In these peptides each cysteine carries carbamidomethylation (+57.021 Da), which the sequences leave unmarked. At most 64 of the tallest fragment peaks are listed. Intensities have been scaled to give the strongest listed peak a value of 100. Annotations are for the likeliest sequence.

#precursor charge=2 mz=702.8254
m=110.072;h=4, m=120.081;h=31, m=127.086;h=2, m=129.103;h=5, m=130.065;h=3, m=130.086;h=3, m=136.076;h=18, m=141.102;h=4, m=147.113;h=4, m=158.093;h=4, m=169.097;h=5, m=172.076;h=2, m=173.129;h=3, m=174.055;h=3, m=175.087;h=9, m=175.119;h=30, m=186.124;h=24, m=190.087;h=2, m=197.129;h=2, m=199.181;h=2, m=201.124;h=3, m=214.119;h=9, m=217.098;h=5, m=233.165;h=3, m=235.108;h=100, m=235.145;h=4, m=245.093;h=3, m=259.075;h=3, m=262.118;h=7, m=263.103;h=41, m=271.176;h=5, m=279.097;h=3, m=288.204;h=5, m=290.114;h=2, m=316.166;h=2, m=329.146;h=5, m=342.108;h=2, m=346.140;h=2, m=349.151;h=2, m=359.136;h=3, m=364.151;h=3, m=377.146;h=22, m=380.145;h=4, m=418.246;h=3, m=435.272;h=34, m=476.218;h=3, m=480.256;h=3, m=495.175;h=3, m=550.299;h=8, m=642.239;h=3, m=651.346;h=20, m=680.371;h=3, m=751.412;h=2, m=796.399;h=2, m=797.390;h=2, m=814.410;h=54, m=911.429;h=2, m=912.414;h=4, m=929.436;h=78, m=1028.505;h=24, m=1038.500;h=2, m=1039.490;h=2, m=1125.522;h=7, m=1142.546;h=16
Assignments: F immonium 120.081 | Y immonium 136.076 | y1-NH3 158.093 | y1 175.119 | int NV-CO 186.124 | int NV 214.119 | a2 235.108 | b2-H2O 245.093 | int FN 262.118 | b2 263.103 | y2-NH3 271.176 | int DY 279.097 | y2 288.204 | int NVD 329.146 | int TDF-H2O 346.140 | a3 349.151 | b3-H2O 359.136 | int TDF 364.151 | b3 377.146 | int DYT 380.145 | y3-NH3 418.246 | y3 435.272 | b4 476.218 | int DYTD 495.175 | y4 550.299 | y5 651.346 | y6-H2O 796.399 | y6-NH3 797.390 | y6 814.410 | y7-H2O 911.429 | y7-NH3 912.414 | y7 929.436 | y8 1028.505 | y9-NH3 1125.522 | y9 1142.546
Potential peptides:
* DFNVDYTDFIR: 0.99
PTMs: none | Molecular formula: C64H89N15O21 | Bond coverage: 9 of 10 | Protein: Methionine--tRNA ligase, mitochondrial (LOC118270554, A0A9R0D6L7) | Observed mass: 1403.636 Da

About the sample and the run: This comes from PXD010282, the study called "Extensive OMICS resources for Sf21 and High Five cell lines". The study's record names Spodoptera frugiperda and Trichoplusia ni. Conditions of this sample: strain: Sf21; material: cells; extract: tryptic peptides, high pH reversed-phase prefractionated; method: MaxQuant Andromeda peak list, HCD FTMS. The proteins underwent trypsin digestion. Charge deconvolution was applied to those fragments whose charge was readable.